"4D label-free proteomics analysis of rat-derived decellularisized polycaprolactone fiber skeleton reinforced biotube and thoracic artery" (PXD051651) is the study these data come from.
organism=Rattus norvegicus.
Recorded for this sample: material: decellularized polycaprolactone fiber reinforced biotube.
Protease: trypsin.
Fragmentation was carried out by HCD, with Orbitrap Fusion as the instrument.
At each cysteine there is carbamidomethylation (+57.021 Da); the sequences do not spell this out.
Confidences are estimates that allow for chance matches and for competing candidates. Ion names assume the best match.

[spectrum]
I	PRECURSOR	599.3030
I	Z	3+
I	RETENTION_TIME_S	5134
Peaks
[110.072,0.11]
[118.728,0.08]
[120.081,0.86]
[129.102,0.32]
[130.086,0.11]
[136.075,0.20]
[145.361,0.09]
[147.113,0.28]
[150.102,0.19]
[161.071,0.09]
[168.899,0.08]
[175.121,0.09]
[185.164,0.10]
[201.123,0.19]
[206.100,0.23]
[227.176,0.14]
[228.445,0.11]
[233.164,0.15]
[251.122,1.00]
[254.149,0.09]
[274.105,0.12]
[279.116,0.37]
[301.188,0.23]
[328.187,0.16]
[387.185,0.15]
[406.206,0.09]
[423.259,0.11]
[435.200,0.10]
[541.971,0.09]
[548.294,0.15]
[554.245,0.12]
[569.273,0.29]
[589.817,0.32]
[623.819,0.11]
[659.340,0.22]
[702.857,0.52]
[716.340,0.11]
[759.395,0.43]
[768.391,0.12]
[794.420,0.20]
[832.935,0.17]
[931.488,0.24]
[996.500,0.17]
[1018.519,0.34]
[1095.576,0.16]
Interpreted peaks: 147.113 = y1, 423.259 = y3, 794.420 = y6, 931.488 = y7, 1018.519 = y8, 623.819 = y10++, 659.340 = y11++, 702.857 = y12++, 759.395 = y13++, 832.935 = y14++, 279.116 = b2, 129.102 = y1-H2O, 130.086 = y1-NH3, 251.122 = a2, 201.123 = internal LS, 274.105 = internal SAD, 387.185 = internal LSAD, 110.072 = immonium H, 120.081 = immonium F, 136.075 = immonium Y
ID: MFLSADISHLEEYLK (high, 99%)
Error: +0.5 ppm; Share of listed intensity explained: 63%; Bond coverage: 10 of 14; Protein match: hyaluronoglucosaminidase (Cemip2, A0A0G2JZA7); Location: 1264-1278; Neutral mass: 1794.887 Da